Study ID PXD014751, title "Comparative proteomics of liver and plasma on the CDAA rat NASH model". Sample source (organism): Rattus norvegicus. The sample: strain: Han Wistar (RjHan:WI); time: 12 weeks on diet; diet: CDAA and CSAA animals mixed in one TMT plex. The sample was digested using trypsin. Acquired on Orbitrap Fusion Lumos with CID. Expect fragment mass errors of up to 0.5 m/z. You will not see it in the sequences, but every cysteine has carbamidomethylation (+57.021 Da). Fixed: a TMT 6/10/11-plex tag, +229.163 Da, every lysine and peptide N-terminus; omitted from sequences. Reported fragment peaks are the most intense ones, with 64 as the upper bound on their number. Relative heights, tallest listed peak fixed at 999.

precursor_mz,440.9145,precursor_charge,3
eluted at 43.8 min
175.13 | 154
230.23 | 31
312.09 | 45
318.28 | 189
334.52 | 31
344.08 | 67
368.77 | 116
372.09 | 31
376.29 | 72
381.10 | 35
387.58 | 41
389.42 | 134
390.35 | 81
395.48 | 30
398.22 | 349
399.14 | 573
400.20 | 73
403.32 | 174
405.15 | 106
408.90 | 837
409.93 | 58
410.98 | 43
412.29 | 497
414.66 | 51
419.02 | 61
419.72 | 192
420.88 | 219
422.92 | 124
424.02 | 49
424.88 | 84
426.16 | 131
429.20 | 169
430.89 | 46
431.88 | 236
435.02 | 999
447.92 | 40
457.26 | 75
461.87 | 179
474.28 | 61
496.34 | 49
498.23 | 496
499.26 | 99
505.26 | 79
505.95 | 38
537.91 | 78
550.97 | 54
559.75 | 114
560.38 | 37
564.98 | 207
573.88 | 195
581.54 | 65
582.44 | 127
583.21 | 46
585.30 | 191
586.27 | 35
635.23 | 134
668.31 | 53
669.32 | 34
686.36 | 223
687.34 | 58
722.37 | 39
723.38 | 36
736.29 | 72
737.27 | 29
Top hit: NLQTHVSHR [very high, 99%]
Mods: only the fixed ones | Chemical formula: C53[13C]4H94N19[15N]O16 | Bonds covered: 8 of 8 | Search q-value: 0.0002 | Taxon: Rattus norvegicus | Measured neutral mass: 1319.722 Da | Stretches of unproven order: none
Annotation:
- 175.13: y1
- 312.09: y2
- 399.14: y3
- 498.23: y4
- 635.23: y5
- 318.28: y5++
- 736.29: y6
- 368.77: y6++
- 344.08: b1
- 457.26: b2
- 585.30: b3
- 686.36: b4
- 412.29: b5++
- 461.87: b6++
- 505.26: b7++
- 573.88: b8++
- 668.31: b4-H2O
- 403.32: b5-H2O++
- 564.98: b8-H2O++
- 429.20: a2
- 435.02: precursor-H2O+++
- 400.20: y3 isotope
- 499.26: y4 isotope
- 586.27: b3 isotope
- 687.34: b4 isotope
- 737.27: y6 isotope